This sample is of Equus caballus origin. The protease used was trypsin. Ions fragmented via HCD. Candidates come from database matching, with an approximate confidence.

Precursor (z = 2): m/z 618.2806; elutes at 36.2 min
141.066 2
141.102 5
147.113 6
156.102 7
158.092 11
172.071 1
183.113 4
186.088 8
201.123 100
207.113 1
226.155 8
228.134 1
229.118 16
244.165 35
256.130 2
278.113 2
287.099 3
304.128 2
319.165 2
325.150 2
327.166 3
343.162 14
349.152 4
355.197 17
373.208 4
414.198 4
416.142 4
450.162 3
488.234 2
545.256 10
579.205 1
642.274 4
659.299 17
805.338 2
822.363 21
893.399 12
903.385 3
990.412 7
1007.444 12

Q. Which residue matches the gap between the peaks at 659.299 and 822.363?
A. The distance between the peaks is 163.064, which fits the residue mass of tyrosine (Y), 163.063.

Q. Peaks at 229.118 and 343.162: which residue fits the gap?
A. The match is asparagine (N): gap 114.044, residue mass 114.043.

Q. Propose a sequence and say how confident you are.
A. DINAYNGDEPK (prob. 99%)

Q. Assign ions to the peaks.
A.
  147.113 y1
  158.092 int. NA-CO
  172.071 int. NG
  186.088 int. NA
  201.123 a2
  226.155 y2-H2O
  228.134 int. IN
  229.118 b2
  244.165 y2
  278.113 int. YN
  287.099 int. NGD
  325.150 b3-H2O
  343.162 b3
  349.152 int. NAY
  355.197 y3-H2O
  373.208 y3
  414.198 b4
  416.142 int. NGDE
  450.162 int. YNGD
  488.234 y4
  545.256 y5
  642.274 y6-NH3
  659.299 y6
  805.338 y7-NH3
  822.363 y7
  893.399 y8
  990.412 y9-NH3
  1007.444 y9

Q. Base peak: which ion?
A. m/z 201.123, ion a2, the first 2 residues (DI), charge 1+, minus CO.